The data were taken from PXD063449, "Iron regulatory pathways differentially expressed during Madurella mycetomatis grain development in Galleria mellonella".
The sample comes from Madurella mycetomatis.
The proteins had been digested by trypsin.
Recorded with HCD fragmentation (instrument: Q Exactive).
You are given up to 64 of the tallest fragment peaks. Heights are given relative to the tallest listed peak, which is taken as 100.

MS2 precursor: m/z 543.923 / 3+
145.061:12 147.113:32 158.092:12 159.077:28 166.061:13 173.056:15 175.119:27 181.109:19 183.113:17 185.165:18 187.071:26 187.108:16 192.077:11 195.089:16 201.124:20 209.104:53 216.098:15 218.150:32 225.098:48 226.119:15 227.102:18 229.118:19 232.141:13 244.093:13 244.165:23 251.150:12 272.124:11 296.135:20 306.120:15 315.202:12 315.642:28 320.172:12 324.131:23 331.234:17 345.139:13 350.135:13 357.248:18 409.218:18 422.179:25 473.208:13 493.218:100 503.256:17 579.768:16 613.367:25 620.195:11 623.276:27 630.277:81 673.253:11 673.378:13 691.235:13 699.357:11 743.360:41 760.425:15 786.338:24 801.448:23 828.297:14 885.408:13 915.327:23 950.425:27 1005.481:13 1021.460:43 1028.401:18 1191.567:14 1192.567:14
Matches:
1. GDVISHAC(+57.02)DTQDIAK (prob. 0.99)
Molecular formula: C66H108N20O26S
Intensity explained: 18%
Backbone bonds with an ion: 9 of 14
Protein: Importin subunit beta-4 (MMYC01_200851, A0A175WGT3)
Taxon: Madurella mycetomatis
Neutral mass: 1628.747 Da
Specificity: one end was not made by the enzyme
Residues the ladder does not order: G1-D2, C8-D12
Marked peaks: {"145.06": "a2", "147.11": "y1", "173.06": "b2", "201.12": "y2-17", "218.15": "y2", "272.12": "b3", "331.23": "y3", "579.77": "y10^2", "623.28": "y11^2", "950.43": "y8", "1021.46": "y9"}